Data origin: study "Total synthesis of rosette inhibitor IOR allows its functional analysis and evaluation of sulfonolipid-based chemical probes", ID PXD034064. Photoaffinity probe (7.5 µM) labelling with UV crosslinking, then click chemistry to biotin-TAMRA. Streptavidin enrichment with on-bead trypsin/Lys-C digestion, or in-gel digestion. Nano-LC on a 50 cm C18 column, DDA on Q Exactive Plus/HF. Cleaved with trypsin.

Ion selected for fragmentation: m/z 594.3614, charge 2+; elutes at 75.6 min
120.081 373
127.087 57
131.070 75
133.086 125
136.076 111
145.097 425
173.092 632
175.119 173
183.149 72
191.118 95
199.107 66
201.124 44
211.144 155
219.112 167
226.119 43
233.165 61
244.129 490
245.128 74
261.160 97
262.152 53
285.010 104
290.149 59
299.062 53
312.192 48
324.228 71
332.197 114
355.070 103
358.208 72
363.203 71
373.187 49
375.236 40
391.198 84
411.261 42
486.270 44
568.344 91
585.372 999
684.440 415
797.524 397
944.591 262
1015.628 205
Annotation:
- y1 +R, 175.119
- y2 +S, 262.152
- y3 +I, 375.236
- y5 +PI, 585.372
- y6 +V, 684.440
- y7 +L, 797.524
- y8 +F, 944.591
- y9 +A, 1015.628
- b2 +TA, 173.092
- b3 +A, 244.129
- b4 +F, 391.198
- y3-NH3, 358.208
- y5-NH3, 568.344
- b3-H2O, 226.119
- b4-H2O, 373.187
- b5-H2O, 486.270
- a2, 145.097
- a4, 363.203
- int PI-CO, 183.149
- int AF-CO, 191.118
- int IS, 201.124
- int PI, 211.144
- int AF, 219.112
- int FL-CO, 233.165
- int FL, 261.160
- int AAF, 290.149
- int PII, 324.228
- int AFL, 332.197
- int PIIS, 411.261
- Imm-F, 120.081
First choice: TAAFLVPIISR
Confidence: very strong
Precursor mass error: +0.7 ppm; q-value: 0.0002; From protein: RNA helicase (PTSG_06940, F2UF88); Position in protein: 269-279; Protein's organism: Salpingoeca rosetta; Precursor neutral mass: 1186.708 Da